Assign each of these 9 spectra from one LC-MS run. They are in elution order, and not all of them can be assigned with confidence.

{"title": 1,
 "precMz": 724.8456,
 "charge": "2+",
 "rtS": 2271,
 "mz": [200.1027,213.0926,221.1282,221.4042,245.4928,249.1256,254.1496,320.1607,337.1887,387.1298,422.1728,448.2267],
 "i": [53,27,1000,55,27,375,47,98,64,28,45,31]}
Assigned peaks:
200.1027	internal-AQ
221.1282	a2+
249.1256	b2+
320.1607	b3+
422.1728	y3+
448.2267	b4+
Hits:
  TFAQLSELHC[Carbamidomethyl]DK 35%

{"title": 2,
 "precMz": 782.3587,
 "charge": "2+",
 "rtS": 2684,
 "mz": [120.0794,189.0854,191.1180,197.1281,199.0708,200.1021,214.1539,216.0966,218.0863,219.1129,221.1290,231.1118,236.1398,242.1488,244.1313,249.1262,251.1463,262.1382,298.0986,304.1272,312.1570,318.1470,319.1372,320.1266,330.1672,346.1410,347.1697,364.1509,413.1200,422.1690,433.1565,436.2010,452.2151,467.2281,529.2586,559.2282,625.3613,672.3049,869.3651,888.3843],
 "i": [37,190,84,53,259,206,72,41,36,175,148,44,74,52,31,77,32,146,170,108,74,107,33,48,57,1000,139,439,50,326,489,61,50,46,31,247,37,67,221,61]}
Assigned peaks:
120.0794	F immonium
189.0854	a2+
191.1180	internal-FA-CO
199.0708	b2-H2O+
200.1021	internal-AQ
214.1539	internal-QL-CO
219.1129	internal-FA
242.1488	internal-QL
244.1313	y2-H2O+
262.1382	y2+
312.1570	internal-LSE-H2O
330.1672	internal-LSE
346.1410	b3-H2O+
347.1697	internal-FAQ
364.1509	b3+
413.1200	internal-HC[Carbamidomethyl]D
422.1690	y3+
559.2282	y4+
672.3049	y5+
888.3843	y7+
Hits:
  N[Deamidated]TFAQLSELHC[Carbamidomethyl]DK 95%
Error: -0.4 ppm; Bond coverage: 6 of 12

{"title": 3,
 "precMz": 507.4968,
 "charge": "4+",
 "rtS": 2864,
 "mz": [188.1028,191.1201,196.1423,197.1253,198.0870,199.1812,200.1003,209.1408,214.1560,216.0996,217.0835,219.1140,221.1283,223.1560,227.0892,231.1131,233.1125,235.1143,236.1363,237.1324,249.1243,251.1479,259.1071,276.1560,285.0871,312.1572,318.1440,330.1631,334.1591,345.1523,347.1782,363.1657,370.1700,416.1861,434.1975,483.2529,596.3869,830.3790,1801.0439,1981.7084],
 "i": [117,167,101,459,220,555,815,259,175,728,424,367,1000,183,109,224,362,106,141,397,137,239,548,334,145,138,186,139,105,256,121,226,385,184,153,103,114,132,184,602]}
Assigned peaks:
188.1028	a2+
198.0870	b2-H2O+
216.0996	b2+
233.1125	y2+
330.1631	internal-LSE
345.1523	b3-H2O+
363.1657	b3+
370.1700	y3+
416.1861	b4-H2O+
434.1975	b4+
483.2529	y4+
Hits:
  NTFAQLSELHC[Carbamidomethyl]DKLHVD 90%
Error: +0.1 ppm; Bond coverage: 6 of 16

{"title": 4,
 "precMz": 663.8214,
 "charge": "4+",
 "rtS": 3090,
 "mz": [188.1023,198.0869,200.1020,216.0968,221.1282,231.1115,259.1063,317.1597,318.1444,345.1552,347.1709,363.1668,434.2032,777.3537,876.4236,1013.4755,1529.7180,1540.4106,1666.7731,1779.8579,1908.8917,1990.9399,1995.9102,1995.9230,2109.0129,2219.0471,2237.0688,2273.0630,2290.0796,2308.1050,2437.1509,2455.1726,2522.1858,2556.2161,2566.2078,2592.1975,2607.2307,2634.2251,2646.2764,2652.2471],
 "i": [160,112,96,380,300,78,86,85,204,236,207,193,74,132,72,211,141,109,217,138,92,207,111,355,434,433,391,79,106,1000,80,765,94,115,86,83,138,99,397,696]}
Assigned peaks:
188.1023	a2+
198.0869	b2-H2O+
216.0968	b2+
345.1552	b3-H2O+
347.1709	internal-FAQ
363.1668	b3+
434.2032	b4+
777.3537	y6+
876.4236	y7+
1013.4755	y8+
1529.7180	y12+
1666.7731	y13+
1779.8579	y14+
1908.8917	y15+
1990.9399	b17+
2219.0471	y18+
2273.0630	y19-NH3+
2290.0796	y19+
2437.1509	y20+
2652.2471	parent+
Hits:
  NTFAQLS[Dehydrated]ELHC[Carbamidomethyl]DKLHVDPENFR 45%
  NTFAQLSE[Dehydrated]LHC[Carbamidomethyl]DKLHVDPENFR 25%
The site of the modification is ambiguous.

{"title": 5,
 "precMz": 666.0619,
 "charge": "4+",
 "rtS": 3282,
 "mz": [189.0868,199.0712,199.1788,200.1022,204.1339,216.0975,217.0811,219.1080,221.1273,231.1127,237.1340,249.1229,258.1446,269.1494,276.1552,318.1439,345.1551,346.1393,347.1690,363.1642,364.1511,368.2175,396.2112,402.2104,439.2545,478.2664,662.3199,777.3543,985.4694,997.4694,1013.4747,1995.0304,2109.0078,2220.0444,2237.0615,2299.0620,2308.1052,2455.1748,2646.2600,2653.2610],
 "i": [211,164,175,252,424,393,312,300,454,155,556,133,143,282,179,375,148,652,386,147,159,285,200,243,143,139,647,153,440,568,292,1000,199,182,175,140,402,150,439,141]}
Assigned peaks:
199.0712	b2-NH3+
216.0975	b2+
345.1551	b3-H2O+
346.1393	b3-NH3+
347.1690	internal-FAQ
363.1642	b3+
662.3199	y5+
777.3543	y6+
1013.4747	y8+
2299.0620	y19+
Hits:
  NTFAQLSELHC[Trioxidation]DKLHVDPENFR 35%

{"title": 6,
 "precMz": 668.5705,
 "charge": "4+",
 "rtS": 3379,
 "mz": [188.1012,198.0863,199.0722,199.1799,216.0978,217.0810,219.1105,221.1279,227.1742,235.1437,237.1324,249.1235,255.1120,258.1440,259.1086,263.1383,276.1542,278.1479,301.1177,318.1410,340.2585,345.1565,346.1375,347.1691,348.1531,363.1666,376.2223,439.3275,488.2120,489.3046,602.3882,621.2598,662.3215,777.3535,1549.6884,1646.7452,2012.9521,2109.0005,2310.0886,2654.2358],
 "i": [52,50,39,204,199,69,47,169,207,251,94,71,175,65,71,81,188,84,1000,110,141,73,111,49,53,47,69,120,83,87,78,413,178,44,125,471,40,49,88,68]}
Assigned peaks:
188.1012	a2+
198.0863	b2-H2O+
199.0722	b2-NH3+
216.0978	b2+
345.1565	b3-H2O+
346.1375	b3-NH3+
363.1666	b3+
662.3215	y5+
777.3535	y6+
2109.0005	y17+
Hits:
  NTFAQLSELHC[Carbamidomethyl]DKLHVDPENFR isolated at M+1 60%

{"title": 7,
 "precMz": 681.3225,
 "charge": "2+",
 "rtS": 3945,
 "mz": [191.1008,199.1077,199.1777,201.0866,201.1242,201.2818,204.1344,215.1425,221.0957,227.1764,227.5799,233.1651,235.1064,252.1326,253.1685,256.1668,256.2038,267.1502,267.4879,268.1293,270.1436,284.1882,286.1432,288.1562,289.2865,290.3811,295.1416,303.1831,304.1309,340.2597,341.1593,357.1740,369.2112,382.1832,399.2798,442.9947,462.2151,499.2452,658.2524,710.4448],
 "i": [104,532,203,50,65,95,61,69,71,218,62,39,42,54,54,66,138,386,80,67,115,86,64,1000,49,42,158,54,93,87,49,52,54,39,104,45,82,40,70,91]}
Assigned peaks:
191.1008	y2+
199.1077	internal-PT
235.1064	internal-FS
267.1502	a2+
270.1436	y3-H2O+
288.1562	y3+
295.1416	b2+
357.1740	y4-H2O+
462.2151	y5+
Hits:
  FFSSFGNLSSPTA 80%

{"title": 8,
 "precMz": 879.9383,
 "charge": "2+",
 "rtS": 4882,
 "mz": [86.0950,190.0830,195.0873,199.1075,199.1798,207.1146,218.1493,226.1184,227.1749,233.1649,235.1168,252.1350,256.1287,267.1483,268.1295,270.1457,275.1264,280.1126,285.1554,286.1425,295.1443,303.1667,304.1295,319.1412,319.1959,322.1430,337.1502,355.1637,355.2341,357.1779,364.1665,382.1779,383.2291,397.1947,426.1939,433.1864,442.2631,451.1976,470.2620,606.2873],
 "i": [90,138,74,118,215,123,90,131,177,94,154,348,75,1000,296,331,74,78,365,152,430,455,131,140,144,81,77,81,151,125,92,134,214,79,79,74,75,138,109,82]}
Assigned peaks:
86.0950	L/I immonium
190.0830	y2+
252.1350	internal-PTA-H2O
267.1483	a2+
270.1457	internal-PTA
285.1554	y3-H2O+
286.1425	y3-NH3+
295.1443	b2+
303.1667	y3+
319.1412	internal-FGN
355.2341	internal-AILG
357.1779	internal-SPTA
364.1665	b3-H2O+
382.1779	b3+
383.2291	internal-PTAI
451.1976	b4-H2O+
470.2620	y5-NH3+
Hits:
  FFSSFGNLSSPTAILGN 65%

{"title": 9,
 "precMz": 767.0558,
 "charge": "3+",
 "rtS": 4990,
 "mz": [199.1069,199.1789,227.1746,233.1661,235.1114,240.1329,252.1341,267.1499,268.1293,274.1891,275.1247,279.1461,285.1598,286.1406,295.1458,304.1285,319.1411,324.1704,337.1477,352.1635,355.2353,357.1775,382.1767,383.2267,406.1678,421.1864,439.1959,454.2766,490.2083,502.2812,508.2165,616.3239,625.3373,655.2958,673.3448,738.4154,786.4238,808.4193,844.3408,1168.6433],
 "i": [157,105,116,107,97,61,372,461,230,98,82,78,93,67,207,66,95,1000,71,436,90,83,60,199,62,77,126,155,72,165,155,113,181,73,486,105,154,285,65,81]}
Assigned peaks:
199.1069	internal-PT
199.1789	internal-IL-CO
227.1746	internal-IL
268.1293	internal-SPT-H2O
274.1891	y2+
286.1406	internal-SPT
319.1411	internal-FGN
324.1704	a2+
352.1635	b2+
355.2353	internal-AILG
357.1775	internal-SPTA
383.2267	internal-PTAI
421.1864	b3-H2O+
439.1959	b3+
502.2812	y4+
508.2165	b4-H2O+
616.3239	y5+
655.2958	b5-H2O+
673.3448	y6+
786.4238	y7+
1168.6433	y11+
Hits:
  [Carbamidomethyl]-FFSSFGNLSSPTAILGNPMVR 40%

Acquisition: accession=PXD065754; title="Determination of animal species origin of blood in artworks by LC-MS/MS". Sample conditions: extract: tryptic peptide digest. Enzyme used for proteolysis: trypsin. Data acquired on timsTOF HT.